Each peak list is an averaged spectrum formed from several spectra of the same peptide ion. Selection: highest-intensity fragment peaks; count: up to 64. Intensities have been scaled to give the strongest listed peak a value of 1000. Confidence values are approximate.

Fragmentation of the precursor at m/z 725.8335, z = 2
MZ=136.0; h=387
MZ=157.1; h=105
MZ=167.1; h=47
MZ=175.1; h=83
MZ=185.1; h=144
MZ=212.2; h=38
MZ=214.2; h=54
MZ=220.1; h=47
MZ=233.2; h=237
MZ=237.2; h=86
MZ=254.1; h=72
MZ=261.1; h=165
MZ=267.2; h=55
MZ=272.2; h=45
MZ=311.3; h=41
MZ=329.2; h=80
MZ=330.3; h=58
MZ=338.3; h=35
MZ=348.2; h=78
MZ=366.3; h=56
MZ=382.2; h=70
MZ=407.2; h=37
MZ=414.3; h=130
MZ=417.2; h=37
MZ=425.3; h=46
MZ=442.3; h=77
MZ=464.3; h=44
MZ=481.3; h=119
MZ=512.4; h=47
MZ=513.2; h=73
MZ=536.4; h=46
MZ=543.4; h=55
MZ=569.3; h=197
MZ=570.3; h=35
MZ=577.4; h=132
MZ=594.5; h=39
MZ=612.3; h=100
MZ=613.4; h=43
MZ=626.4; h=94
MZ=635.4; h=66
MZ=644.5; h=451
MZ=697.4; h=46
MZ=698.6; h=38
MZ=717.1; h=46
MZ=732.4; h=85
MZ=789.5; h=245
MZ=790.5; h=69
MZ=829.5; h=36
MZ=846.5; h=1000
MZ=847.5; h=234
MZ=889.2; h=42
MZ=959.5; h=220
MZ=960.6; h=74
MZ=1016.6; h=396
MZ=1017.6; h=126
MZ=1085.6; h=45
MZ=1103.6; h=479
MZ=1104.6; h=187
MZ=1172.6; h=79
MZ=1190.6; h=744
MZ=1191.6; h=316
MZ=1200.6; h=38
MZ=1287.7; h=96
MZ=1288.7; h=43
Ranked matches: {"YPSSGLGGYGSSYR": 0.99}
Modified residues: none | Monoisotopic mass: 1449.6525 Da | Bond coverage: 13 of 13
Identified fragments:
y1 175.1
y2 338.3
y3 425.3
y4 512.4
y5 569.3
y6 732.4
y7 789.5
y8 846.5
y9 959.5
y10 1016.6
y11 1103.6
y12 1190.6
y13 1287.7
y13++ 644.5
b2 261.1
b3 348.2
y1-H2O 157.1
y8-NH3 829.5
y12-H2O 1172.6
b4-H2O 417.2
a2 233.2
a5 464.3
a6 577.4
y5 M+1 570.3
y7 M+1 790.5
y8 M+1 847.5
y9 M+1 960.6
y10 M+1 1017.6
y11 M+1 1104.6
y12 M+1 1191.6
y13 M+1 1288.7

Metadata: The specimen is from Zea mays. Fragmentation technique: HCD. MS2 resolution: low (0.5 m/z tolerance).